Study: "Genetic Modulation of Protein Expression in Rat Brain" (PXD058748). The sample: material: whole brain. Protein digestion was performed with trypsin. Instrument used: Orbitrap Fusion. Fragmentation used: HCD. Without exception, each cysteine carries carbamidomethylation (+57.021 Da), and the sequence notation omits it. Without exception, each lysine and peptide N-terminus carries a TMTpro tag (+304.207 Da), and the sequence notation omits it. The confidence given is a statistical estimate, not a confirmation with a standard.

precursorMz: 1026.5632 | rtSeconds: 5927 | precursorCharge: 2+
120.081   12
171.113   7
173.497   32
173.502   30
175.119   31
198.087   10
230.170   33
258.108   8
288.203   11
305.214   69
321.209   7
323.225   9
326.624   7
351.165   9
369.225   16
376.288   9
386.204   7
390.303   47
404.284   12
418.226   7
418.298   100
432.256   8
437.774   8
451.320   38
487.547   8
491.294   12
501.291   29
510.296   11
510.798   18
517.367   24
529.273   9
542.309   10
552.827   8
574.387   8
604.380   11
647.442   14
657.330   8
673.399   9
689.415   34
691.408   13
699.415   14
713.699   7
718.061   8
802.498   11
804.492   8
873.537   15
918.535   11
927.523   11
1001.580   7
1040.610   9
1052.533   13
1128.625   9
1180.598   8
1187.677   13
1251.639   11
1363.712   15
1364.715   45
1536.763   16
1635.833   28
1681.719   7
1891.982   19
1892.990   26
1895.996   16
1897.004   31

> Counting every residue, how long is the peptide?
It contains 16 residues.

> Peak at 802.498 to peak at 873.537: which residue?
gap=71.039; residue=alanine (A); residue mass=71.037

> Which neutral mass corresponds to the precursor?
Applying (m/z − 1.00728) × 2 yields 2051.112 Da.

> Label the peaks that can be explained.
- 175.119: y1
- 432.256: y4
- 1363.712: y12
- 418.298: b1
- 517.367: b2
- 574.387: b3
- 689.415: b4
- 802.498: b5
- 873.537: b6
- 529.273: y5-17
- 657.330: y6-17
- 390.303: a1
- 120.081: imm(F)
- 305.214: tag ion

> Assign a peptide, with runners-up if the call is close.
- IVGDLAQFMVQNGLSR, probability 0.99